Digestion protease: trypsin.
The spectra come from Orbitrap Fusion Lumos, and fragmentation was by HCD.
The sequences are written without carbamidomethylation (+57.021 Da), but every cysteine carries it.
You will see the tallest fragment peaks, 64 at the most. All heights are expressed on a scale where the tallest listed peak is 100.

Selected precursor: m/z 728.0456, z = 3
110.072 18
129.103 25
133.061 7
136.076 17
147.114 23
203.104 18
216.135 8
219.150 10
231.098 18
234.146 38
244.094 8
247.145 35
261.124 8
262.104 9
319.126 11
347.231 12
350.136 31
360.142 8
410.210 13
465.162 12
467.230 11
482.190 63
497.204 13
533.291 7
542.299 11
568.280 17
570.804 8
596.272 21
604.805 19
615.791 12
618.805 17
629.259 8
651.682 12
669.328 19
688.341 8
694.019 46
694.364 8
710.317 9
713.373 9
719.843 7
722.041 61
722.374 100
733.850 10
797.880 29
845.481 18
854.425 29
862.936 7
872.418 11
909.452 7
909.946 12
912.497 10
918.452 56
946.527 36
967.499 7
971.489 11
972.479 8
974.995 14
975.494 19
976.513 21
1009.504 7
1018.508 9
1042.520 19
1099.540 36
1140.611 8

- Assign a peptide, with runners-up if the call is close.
  TEELNREVAGHTEQLQISK (confidence 0.99)

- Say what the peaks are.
  y1 (147.114), y2 (234.146), y3 (347.231), y7 (845.481), y8 (946.527), y9^2 (542.299), y10 (1140.611), y10^2 (570.804), y17^2 (976.513), y18^3 (694.364), b2 (231.098), b3 (360.142), b7 (872.418), b8 (971.489), b9 (1042.520), b10 (1099.540), b11^2 (618.805), b12^2 (669.328), b13^2 (733.850), b14^2 (797.880), b15^2 (854.425), b16^2 (918.452), b17^2 (974.995), b18^2 (1018.508), y1-H2O (129.103), y2-H2O (216.135), y9-H2O^2 (533.291), b16-H2O^2 (909.452), b16-NH3^2 (909.946), b18-H2O^2 (1009.504), a2 (203.104), p-H2O^3 (722.041), p-NH3^3 (722.374), Imm-H (110.072), b17^2 iso1 (975.494)